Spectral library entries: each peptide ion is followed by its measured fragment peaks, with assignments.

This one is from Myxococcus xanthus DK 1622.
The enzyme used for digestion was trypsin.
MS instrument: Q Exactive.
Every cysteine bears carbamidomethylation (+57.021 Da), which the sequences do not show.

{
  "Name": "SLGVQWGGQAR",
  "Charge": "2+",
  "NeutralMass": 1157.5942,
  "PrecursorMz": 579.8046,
  "peak_mz": [84.045, 84.081, 86.097, 86.102, 87.056, 89.060, 90.056, 97.226, 98.061, 101.071, 104.053, 110.071, 117.103, 119.082, 120.081, 126.055, 128.106, 129.102, 130.066, 130.087, 133.086, 136.076, 147.113, 157.097, 158.091, 159.092, 167.055, 169.134, 173.129, 175.119, 176.107, 181.097, 187.144, 195.111, 197.128, 201.124, 203.121, 211.106, 213.086, 213.159, 216.098, 221.129, 228.134, 230.114, 231.114, 240.133, 243.107, 246.156, 249.123, 257.159, 258.145, 270.123, 272.149, 285.156, 287.149, 294.180, 298.118, 310.176, 324.138, 325.063, 329.218, 339.204, 340.135, 342.148, 345.222, 357.213, 370.229, 385.227, 392.696, 401.700, 411.186, 421.770, 431.236, 433.751, 440.255, 456.318, 470.739, 471.233, 473.231, 482.280, 488.257, 508.239, 530.804, 605.289, 657.305, 674.336, 738.378, 769.438, 784.388, 785.369, 802.396, 866.493, 901.465, 909.425, 929.476, 941.447, 958.486, 963.552],
  "ab": [7, 2, 35, 1, 4, 4, 2, 1, 1, 20, 2, 1, 2, 2, 19, 3, 1, 48, 4, 1, 6, 12, 2, 19, 1, 2, 1, 19, 100, 18, 9, 1, 2, 2, 14, 43, 4, 2, 2, 1, 1, 9, 7, 2, 2, 2, 1, 5, 5, 2, 75, 2, 14, 11, 1, 2, 4, 2, 18, 2, 25, 1, 1, 7, 2, 10, 1, 2, 22, 2, 2, 8, 9, 12, 2, 6, 2, 5, 1, 8, 60, 6, 9, 2, 2, 83, 2, 4, 5, 19, 77, 7, 9, 2, 2, 2, 50, 14],
  "assignment": ["imm. Q-17", "", "imm. L/I", "", "", "", "", "", "", "imm. Q", "", "", "", "", "", "", "", "internal GV-28", "", "", "", "", "", "internal GV", "y1-17", "imm. W", "", "", "a2", "y1", "", "", "", "", "", "b2", "", "", "", "", "", "", "internal VQ", "", "", "b3-18", "internal GGQ", "y2", "", "", "b3", "", "", "internal GVQ", "", "", "", "", "", "", "a4", "b4-18", "", "", "", "b4", "", "", "", "y7^2", "", "", "y4", "", "", "", "", "y5-17", "", "", "y5", "", "", "", "y6-17", "y6", "", "", "", "y7-17", "y7", "", "y8", "", "", "", "y9", ""]
}
Estimated probability: 99%

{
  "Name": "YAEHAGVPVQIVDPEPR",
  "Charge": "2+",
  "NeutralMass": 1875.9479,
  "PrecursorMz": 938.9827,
  "peak_mz": [129.103, 175.120, 199.145, 207.114, 209.104, 221.104, 228.115, 235.108, 244.166, 249.099, 255.146, 256.109, 267.109, 267.208, 272.126, 272.172, 312.227, 325.188, 328.187, 337.200, 338.148, 357.252, 365.192, 366.141, 380.294, 385.210, 409.186, 414.271, 437.181, 438.275, 473.215, 479.362, 484.276, 494.239, 498.267, 501.208, 526.329, 529.304, 544.251, 555.351, 565.272, 572.246, 583.345, 594.390, 597.361, 601.279, 613.302, 628.376, 629.268, 651.409, 652.372, 668.434, 678.424, 696.433, 700.341, 710.330, 712.364, 728.335, 741.456, 757.418, 921.592, 924.462, 953.514, 1016.564, 1052.561, 1053.545, 1149.626, 1248.709, 1264.680, 1305.715, 1307.746, 1376.755, 1379.698, 1381.714, 1605.807],
  "ab": [1, 4, 3, 1, 4, 2, 1, 1, 11, 1, 4, 1, 5, 1, 1, 34, 5, 1, 1, 3, 5, 2, 6, 2, 3, 3, 3, 11, 2, 1, 9, 3, 8, 3, 100, 13, 3, 4, 8, 2, 2, 18, 7, 4, 10, 3, 3, 3, 16, 2, 4, 9, 1, 7, 16, 3, 1, 44, 1, 4, 1, 3, 3, 2, 3, 1, 66, 4, 1, 20, 3, 13, 17, 1, 1],
  "assignment": ["", "y1", "", "a2", "internal HA", "", "", "b2", "", "internal EH-18", "y2-17", "", "internal EH", "", "", "y2", "", "internal PVQ", "internal IVD", "", "internal AEH", "", "internal HAGV", "", "", "", "internal AEHA", "", "", "internal PVQI", "a4", "", "", "", "y4", "b4", "", "", "a5", "", "", "b5", "", "", "", "", "y5", "", "b6", "", "internal PVQIVD", "", "", "", "a7", "b7-18", "y6", "b7", "", "y14^2", "", "b9", "y8", "", "y9", "", "y10", "y11", "b12", "y12", "", "y13", "b13", "", "b15"]
}
Estimated probability: 99%

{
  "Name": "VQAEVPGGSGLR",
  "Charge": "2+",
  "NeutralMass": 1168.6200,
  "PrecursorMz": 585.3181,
  "peak_mz": [84.045, 84.081, 86.097, 101.072, 102.055, 110.071, 112.087, 117.103, 117.110, 120.081, 129.101, 133.042, 133.060, 136.074, 143.118, 155.080, 157.108, 158.091, 168.102, 169.096, 171.148, 172.108, 173.091, 175.119, 179.047, 182.091, 183.076, 183.112, 186.086, 194.081, 197.127, 200.103, 200.139, 201.087, 201.122, 211.108, 212.108, 215.139, 226.117, 228.134, 229.119, 230.113, 251.066, 282.144, 282.180, 299.171, 300.155, 304.160, 311.134, 312.119, 322.179, 327.203, 329.145, 333.073, 340.198, 357.140, 365.182, 383.201, 393.175, 398.240, 399.223, 400.225, 410.204, 411.187, 428.214, 429.212, 441.245, 469.242, 482.261, 499.287, 523.325, 526.778, 546.302, 567.304, 568.284, 576.768, 583.319, 625.341, 626.328, 643.352, 742.421, 838.403, 871.464, 942.500, 1053.535],
  "ab": [3, 2, 6, 4, 2, 2, 2, 28, 1, 3, 2, 2, 1, 2, 2, 2, 1, 2, 2, 2, 1, 3, 1, 11, 2, 1, 2, 2, 1, 5, 1, 5, 6, 6, 2, 20, 1, 1, 2, 55, 2, 1, 2, 1, 2, 16, 7, 1, 2, 3, 6, 2, 7, 2, 3, 2, 2, 11, 2, 1, 2, 5, 4, 5, 17, 2, 1, 2, 1, 2, 1, 6, 3, 1, 9, 1, 2, 2, 5, 100, 20, 2, 16, 61, 3],
  "assignment": ["imm. E-18", "", "imm. L/I", "imm. Q", "imm. E", "", "imm. R-17", "", "", "", "", "", "", "", "", "internal PG", "y1-18", "y1-17", "", "", "", "internal QA-28", "internal AE-28", "y1", "", "", "internal AE-18", "", "", "", "internal VP", "internal QA", "a2", "internal AE", "internal EV-28", "b2-17", "", "", "", "b2", "internal EV", "", "", "b3-17", "", "b3", "internal AEV", "", "internal QAE-18", "", "y7^2", "", "internal QAE", "", "", "", "", "", "", "", "", "", "b4-18", "b4-17", "b4", "", "", "internal PGGSGL", "", "", "", "y11-18^2", "y6", "", "", "", "", "y7-18", "y7-17", "y7", "y8", "", "y9", "y10", "y11-17"]
}
Estimated probability: 99%

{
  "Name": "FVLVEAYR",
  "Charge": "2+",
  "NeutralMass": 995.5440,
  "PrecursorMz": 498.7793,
  "peak_mz": [69.071, 70.066, 72.082, 84.081, 86.097, 102.055, 110.072, 112.087, 112.113, 115.087, 120.081, 126.055, 129.102, 130.086, 136.076, 141.102, 143.118, 147.113, 157.097, 158.093, 159.113, 169.097, 175.119, 183.149, 185.092, 185.165, 201.123, 207.111, 213.160, 219.149, 226.155, 229.118, 233.165, 247.144, 254.149, 268.166, 300.155, 310.176, 311.172, 317.218, 321.156, 326.170, 338.183, 341.181, 342.202, 356.164, 359.240, 360.228, 387.272, 392.193, 392.240, 397.247, 409.219, 411.188, 413.239, 425.238, 429.198, 441.759, 516.315, 521.240, 538.262, 558.255, 570.367, 571.365, 579.315, 580.315, 615.384, 637.330, 658.316, 686.418, 750.413, 783.470, 805.377, 841.494, 849.491],
  "ab": [2, 32, 52, 12, 65, 2, 9, 1, 2, 1, 100, 2, 16, 8, 11, 8, 2, 13, 3, 4, 2, 10, 17, 3, 2, 27, 2, 1, 10, 80, 8, 2, 2, 36, 2, 2, 2, 2, 2, 2, 5, 6, 2, 1, 2, 2, 2, 5, 2, 2, 10, 1, 11, 3, 2, 6, 2, 3, 4, 2, 23, 2, 1, 3, 2, 3, 8, 25, 2, 8, 58, 12, 2, 2, 4],
  "assignment": ["", "", "imm. V", "", "imm. L/I", "imm. E", "", "imm. R-17", "", "", "imm. F", "", "", "", "imm. Y", "", "", "", "", "y1-17", "", "", "y1", "", "", "internal VL-28", "internal VE-28", "", "internal VL", "a2", "", "internal VE", "", "b2", "", "", "internal VEA", "", "", "", "y2-17", "", "y2", "", "internal LVE", "", "", "b3", "", "y3-17", "", "", "y3", "", "internal LVEA", "", "", "", "", "y4-17", "y4", "", "", "", "", "", "", "y5", "", "", "y6", "", "", "", ""]
}
Estimated probability: 99%